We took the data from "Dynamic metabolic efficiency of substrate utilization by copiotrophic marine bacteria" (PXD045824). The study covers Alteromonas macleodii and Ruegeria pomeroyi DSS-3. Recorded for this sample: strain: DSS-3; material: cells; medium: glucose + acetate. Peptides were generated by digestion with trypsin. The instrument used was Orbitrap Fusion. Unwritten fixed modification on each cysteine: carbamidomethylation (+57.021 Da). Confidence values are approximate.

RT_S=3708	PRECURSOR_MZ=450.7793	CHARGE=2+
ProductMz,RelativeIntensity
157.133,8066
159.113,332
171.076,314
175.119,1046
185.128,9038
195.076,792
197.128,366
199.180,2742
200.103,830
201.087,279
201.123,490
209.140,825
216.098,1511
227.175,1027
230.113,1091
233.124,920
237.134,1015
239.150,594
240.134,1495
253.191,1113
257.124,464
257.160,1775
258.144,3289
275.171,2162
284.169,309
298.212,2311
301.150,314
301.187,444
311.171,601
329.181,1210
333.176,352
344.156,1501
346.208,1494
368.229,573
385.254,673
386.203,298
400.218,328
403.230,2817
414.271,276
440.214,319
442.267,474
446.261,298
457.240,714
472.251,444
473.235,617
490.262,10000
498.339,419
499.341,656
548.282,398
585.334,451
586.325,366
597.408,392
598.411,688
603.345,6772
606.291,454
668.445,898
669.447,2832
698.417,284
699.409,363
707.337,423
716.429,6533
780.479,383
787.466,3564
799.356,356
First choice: LALLSGAQK
Confidence: 99%
Monoisotopic mass: 899.5440 Da
Backbone bonds with an ion: 7 of 8
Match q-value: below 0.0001
From protein: Probable sugar-binding periplasmic protein (SPO1839, Q5LSC9)
Neutral mass: 899.544 Da
Order not shown by the fragments: Q8-K9
Identified fragments: 490.262 = y(5); 185.128 = b(2); 157.133 = a(2); 603.345 = y(6); 716.429 = y(7); 787.466 = y(8); 258.144 = y(2)-NH3; 403.230 = y(4); 199.180 = int(LL-CO); 298.212 = b(3); 275.171 = y(2); 257.160 = y(2)-H2O; 216.098 = int(SGA); 344.156 = int(SGAQ); 346.208 = y(3); 329.181 = y(3)-NH3; 227.175 = int(LL); 200.103 = int(AQ); 473.235 = y(5)-NH3; 201.123 = int(LS); 442.267 = precursor-NH3++; 257.124 = int(GAQ); 585.334 = y(6)-H2O; 472.251 = y(5)-H2O; 586.325 = y(6)-NH3; 699.409 = y(7)-NH3; 386.203 = y(4)-NH3; 698.417 = y(7)-H2O
Further peaks fit a co-eluting peptide: TQAVLPLR/2 at m/z 449.28, with 175.119 = y(1); 230.113 = b(2); 301.150 = b(3); 385.254 = y(3); 400.218 = b(4); 498.339 = y(4); 597.408 = y(5); 668.445 = y(6)